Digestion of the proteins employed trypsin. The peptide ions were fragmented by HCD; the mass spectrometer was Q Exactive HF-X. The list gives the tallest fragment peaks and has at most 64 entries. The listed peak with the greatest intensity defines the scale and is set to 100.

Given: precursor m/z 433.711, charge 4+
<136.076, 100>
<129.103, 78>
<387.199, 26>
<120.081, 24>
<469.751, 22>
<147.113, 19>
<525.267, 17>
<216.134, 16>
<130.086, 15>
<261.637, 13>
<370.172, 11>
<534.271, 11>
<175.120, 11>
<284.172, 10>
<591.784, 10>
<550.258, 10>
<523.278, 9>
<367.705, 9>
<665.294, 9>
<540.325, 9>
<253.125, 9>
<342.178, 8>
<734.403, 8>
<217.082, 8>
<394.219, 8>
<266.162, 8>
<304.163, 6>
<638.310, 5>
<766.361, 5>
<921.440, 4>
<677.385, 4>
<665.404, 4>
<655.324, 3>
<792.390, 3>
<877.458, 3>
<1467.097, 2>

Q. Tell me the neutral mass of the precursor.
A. 1730.815 Da, where the mass equals 4 times (m/z − 1.00728).

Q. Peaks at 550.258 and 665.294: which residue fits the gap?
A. Observed 115.036, residue mass 115.027, matched to aspartate (D).

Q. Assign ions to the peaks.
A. imm. F (120.081); y1-18 (129.103); y1-17 (130.086); imm. Y (136.076); y1 (147.113); b2 (216.134); y2-18 (266.162); y2 (284.172); y6^2+ (367.705); b4-17 (370.172); b4 (387.199); y3-18 (394.219); y8^2+ (469.751); y9-18^2+ (525.267); y9^2+ (534.271); y4 (540.325); b5 (550.258); y10^2+ (591.784); b6 (665.294); y5 (677.385); y6 (734.403)

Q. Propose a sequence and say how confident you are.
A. SKGNYDEGFGHKQHK 99%

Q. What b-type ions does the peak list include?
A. b2, b4, b5 and b6.

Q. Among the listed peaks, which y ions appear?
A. y1, y2, y4, y5, y6, y8, y9 and y10.

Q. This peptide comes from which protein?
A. LIM domain and actin-binding protein 1 (Lima1, Q9ERG0), residues 446 to 460; the same sequence is also encoded elsewhere (other genes: 1).

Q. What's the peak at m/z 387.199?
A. The m/z 387.199 peak is b4, meaning the first 4 residues (SKGN), charge 1+.